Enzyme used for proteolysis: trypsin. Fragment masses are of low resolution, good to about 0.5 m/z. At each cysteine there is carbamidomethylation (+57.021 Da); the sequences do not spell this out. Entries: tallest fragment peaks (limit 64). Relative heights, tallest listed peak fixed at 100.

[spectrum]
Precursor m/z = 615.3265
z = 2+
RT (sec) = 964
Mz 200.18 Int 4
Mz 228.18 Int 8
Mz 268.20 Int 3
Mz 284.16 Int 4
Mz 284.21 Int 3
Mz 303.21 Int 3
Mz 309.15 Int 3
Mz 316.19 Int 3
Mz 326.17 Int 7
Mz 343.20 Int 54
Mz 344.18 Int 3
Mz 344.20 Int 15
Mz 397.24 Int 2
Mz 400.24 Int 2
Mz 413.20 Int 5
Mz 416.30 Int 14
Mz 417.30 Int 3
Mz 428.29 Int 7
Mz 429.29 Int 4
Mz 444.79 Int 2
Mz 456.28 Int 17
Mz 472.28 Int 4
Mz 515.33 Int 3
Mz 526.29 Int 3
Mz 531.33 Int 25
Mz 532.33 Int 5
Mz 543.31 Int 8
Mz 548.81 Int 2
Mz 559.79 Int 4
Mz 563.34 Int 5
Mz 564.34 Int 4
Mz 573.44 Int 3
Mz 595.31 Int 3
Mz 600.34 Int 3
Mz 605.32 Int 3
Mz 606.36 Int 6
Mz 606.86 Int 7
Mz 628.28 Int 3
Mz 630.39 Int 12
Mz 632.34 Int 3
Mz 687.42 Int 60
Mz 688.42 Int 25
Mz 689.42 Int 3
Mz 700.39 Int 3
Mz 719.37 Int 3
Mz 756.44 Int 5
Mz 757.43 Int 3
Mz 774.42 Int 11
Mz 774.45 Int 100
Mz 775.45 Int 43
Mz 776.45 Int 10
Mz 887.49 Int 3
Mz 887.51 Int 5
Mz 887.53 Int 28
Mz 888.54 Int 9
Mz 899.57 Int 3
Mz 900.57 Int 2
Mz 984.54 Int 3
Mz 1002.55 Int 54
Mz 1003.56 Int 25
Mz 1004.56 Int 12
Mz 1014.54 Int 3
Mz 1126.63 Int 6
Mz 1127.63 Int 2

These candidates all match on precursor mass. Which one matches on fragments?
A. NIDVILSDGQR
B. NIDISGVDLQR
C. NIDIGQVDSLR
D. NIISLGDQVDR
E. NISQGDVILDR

Chosen: B (NIDISGVDLQR).

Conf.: 0.99
Matched peaks: 303.21 y2 +QR, 416.30 y3 +L, 531.33 y4 +D, 630.39 y5 +V, 687.42 y6 +G, 774.45 y7 +S, 887.53 y8 +I, 1002.55 y9 +D, 228.18 b2 +NI, 343.20 b3 +D, 456.28 b4 +I, 543.31 b5 +S, 600.34 b6 +G, 756.44 y7-H2O, 984.54 y9-H2O, 326.17 b3-NH3, 526.29 b5-NH3, 200.18 a2, 428.29 a4, 515.33 a5, 606.36 prec-H2O^2, 417.30 y3 M+1, 532.33 y4 M+1, 688.42 y6 M+1, 775.45 y7 M+1, 888.54 y8 M+1, 1003.56 y9 M+1